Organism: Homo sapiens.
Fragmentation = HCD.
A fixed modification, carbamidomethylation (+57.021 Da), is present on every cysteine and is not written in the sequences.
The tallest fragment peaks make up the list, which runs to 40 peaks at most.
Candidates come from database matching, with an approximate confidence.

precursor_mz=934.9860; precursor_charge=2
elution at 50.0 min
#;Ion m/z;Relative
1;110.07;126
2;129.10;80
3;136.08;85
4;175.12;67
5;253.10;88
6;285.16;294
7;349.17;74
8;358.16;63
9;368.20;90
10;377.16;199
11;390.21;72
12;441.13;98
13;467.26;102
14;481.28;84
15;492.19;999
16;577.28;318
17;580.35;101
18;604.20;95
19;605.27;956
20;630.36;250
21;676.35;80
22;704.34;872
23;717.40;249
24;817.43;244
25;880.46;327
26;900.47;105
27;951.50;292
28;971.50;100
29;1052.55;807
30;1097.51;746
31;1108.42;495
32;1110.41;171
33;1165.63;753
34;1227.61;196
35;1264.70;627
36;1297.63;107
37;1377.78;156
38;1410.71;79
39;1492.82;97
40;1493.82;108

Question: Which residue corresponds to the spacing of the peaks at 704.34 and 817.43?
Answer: The step is 113.09; leucine or isoleucine (L/I) has residue mass 113.08 and matches it.

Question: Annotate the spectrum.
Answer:
y1: 175.12
y6: 630.36
y7: 717.40
y8: 880.46
y9: 951.50
y10: 1052.55
y11: 1165.63
y12: 1264.70
y13: 1377.78
y14: 1492.82
b3: 377.16
b4: 492.19
b5: 605.27
b6: 704.34
b7: 817.43
b8-H2O: 900.47
b9-H2O: 971.50
a3: 349.17
a5: 577.28
a6: 676.35
internal HD: 253.10
imm H: 110.07
imm Y: 136.08
y14 iso1: 1493.82

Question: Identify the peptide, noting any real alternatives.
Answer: [Gln->pyro-Glu]-QQHDIVITAYSPLGTSR, secure

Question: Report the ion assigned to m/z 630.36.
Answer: m/z 630.36 is identified as y6, representing the last 6 residues (PLGTSR), charge 1+.

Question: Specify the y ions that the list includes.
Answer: y1, y6, y7, y8, y9, y10, y11, y12, y13 and y14.